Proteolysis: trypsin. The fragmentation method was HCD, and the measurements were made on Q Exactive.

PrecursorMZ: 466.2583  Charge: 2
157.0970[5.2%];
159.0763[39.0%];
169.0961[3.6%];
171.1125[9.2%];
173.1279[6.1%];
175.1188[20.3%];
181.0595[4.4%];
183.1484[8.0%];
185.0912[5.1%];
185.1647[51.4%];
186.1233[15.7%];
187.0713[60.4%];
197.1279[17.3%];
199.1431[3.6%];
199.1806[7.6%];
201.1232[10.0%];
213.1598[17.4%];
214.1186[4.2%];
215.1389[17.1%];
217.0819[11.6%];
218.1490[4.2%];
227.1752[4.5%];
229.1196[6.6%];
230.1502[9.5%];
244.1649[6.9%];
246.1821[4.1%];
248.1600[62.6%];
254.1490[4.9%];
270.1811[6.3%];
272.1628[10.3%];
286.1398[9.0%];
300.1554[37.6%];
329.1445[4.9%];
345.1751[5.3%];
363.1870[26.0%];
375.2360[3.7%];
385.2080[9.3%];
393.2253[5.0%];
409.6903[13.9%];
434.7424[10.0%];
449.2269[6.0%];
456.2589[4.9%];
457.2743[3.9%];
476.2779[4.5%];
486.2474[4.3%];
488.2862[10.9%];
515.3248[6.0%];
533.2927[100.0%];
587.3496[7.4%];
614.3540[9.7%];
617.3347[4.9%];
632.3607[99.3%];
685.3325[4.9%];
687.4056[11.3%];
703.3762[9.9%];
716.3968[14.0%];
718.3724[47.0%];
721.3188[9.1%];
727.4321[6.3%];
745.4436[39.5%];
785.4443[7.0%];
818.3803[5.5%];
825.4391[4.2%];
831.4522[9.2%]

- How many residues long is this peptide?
  Residue count: 9.

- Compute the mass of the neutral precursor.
  Multiplying (m/z − 1.00728) by 2 gives a neutral mass of 930.502 Da.

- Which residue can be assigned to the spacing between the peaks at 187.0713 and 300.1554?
  The match is leucine or isoleucine (L/I): gap 113.0841, residue mass 113.0841.

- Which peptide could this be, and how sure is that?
  * GEIVGIDTK - 0.99

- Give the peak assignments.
  VG internal: 157.0970
a2: 159.0763
GI internal: 171.1125
IV-CO internal: 185.1647
b2: 187.0713
ID-CO internal: 201.1232
IV internal: 213.1598
DT internal: 217.0819
ID internal: 229.1196
y2-H2O: 230.1502
y2: 248.1600
IVG internal: 270.1811
a3: 272.1628
GID internal: 286.1398
b3: 300.1554
y3-H2O: 345.1751
y3: 363.1870
VGID internal: 385.2080
y5: 533.2927
y6-H2O: 614.3540
y6: 632.3607
y7-H2O: 727.4321
y7: 745.4436

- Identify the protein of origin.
  Periplasmic serine protease (htrA, O67436), residues 117 to 125.

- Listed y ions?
  y2, y3, y5, y6 and y7.

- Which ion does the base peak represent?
  That peak, m/z 533.2927, is y5: the last 5 residues (GIDTK), charge 1+.

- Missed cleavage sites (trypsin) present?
  None.